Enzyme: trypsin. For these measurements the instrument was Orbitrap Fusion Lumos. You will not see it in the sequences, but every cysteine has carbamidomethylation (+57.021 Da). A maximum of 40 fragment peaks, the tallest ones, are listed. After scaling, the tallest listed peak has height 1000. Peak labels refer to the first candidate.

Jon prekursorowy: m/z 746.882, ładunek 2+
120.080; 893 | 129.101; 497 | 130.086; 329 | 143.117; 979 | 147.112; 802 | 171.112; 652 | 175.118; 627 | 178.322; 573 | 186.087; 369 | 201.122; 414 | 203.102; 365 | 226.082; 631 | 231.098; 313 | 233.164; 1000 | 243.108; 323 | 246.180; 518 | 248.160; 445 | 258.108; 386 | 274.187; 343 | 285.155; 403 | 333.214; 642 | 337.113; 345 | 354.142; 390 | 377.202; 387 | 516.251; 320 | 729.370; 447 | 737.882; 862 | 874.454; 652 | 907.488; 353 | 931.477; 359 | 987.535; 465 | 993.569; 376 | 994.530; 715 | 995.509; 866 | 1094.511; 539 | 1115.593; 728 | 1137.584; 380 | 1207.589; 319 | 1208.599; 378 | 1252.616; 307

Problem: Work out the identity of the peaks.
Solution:
* 120.080 = immonium F
* 129.101 = y1-H2O
* 130.086 = y1-NH3
* 143.117 = a2
* 147.112 = y1
* 171.112 = b2
* 246.180 = y2
* 285.155 = int(VAN)
* 333.214 = y3
* 737.882 = precursor-H2O++
* 907.488 = y8
* 994.530 = y9
* 1137.584 = y10

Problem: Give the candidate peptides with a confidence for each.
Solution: AVANE[+14.0157]SEANFISVK, probability 90%

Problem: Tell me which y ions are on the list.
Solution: y1, y2, y3, y8, y9 and y10.